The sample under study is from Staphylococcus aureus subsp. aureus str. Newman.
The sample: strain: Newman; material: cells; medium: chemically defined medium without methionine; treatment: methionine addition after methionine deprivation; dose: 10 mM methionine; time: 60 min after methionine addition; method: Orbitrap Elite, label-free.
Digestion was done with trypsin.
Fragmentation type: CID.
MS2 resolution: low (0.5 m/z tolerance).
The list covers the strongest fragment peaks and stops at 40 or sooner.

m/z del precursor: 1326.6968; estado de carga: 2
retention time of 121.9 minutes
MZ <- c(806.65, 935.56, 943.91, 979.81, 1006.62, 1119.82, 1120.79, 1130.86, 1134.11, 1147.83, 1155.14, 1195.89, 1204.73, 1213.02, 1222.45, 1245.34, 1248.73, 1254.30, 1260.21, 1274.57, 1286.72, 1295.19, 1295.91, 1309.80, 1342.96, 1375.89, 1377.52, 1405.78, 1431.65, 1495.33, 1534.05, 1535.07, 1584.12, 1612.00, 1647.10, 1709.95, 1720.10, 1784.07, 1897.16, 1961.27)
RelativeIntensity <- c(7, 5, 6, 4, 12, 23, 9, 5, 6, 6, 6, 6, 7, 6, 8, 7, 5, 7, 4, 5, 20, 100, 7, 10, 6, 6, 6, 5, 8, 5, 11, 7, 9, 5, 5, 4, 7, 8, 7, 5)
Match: ANHEQIIEAIKEM(+15.99)SVLELNDLVK [high]
Modifications: oxidation on M13; Mass error: -1.9 ppm; Source protein: Large ribosomal subunit protein bL12 (rplL, A6QEJ2); Location: 2-24; Species: Staphylococcus aureus; Observed mass: 2651.379 Da; Order not shown by the fragments: A1-I7, E12-V15, L16-D20, L21-K23
Fragment annotation:
y8	943.91
y12	1405.78
y13	1534.05
y14	1647.10
b7	806.65
b8	935.56
b9	1006.62
b10	1119.82
b15	1709.95
b20(2+)	1147.83
b10 isotope	1120.79
y13 isotope	1535.07